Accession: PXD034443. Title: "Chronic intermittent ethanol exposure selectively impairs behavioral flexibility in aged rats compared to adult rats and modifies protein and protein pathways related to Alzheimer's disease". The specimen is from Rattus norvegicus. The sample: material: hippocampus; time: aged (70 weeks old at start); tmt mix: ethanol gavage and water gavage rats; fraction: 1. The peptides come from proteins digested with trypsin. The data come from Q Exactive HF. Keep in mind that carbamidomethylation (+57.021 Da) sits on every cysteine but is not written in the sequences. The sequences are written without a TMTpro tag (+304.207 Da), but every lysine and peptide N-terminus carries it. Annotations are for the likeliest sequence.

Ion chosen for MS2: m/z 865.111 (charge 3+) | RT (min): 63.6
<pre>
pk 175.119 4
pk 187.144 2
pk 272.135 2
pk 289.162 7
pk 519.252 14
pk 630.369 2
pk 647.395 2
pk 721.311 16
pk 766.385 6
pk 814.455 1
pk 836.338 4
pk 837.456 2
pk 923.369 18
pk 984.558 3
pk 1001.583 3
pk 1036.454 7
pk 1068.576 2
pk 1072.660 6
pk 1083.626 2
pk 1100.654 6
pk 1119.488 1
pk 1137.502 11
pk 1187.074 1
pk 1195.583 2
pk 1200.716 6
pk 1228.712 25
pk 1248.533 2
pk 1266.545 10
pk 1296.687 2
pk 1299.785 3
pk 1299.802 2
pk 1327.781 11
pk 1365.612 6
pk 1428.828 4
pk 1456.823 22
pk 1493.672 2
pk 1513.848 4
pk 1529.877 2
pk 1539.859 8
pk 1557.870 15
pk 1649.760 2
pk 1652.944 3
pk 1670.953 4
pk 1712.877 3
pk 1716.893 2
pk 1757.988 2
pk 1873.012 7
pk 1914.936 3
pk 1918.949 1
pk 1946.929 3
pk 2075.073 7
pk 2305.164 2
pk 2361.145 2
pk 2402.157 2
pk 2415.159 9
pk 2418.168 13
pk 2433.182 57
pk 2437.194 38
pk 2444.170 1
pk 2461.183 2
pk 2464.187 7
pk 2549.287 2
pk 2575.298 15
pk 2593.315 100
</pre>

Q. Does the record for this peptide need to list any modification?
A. No reportable modification.

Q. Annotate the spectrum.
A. 175.119 [y1], 289.162 [y2], 519.252 [y4], 721.311 [y6], 836.338 [y7], 923.369 [y8], 1036.454 [y9], 1137.502 [y10], 1266.545 [y11], 1365.612 [y12], 1493.672 [y13], 1649.760 [y15], 1946.929 [y18], 647.395 [b2], 1001.583 [b6], 1100.654 [b7], 1228.712 [b8], 1327.781 [b9], 1456.823 [b10], 1557.870 [b11], 1670.953 [b12], 1757.988 [b13], 1873.012 [b14], 2075.073 [b16], 2305.164 [b18], 272.135 [y2-17], 1119.488 [y10-18], 1248.533 [y11-18], 630.369 [b2-17], 814.455 [b4-17], 984.558 [b6-17], 1083.626 [b7-17], 1539.859 [b11-18], 1652.944 [b12-18], 1072.660 [a7], 1200.716 [a8], 1299.785 [a9], 1428.828 [a10], 1529.877 [a11], 2593.315 [precursor]

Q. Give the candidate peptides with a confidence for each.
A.
1. WRPSIGVQVETISDSDTENR (firm)

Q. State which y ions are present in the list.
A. y1, y2, y4, y6, y7, y8, y9, y10, y11, y12, y13, y15 and y18.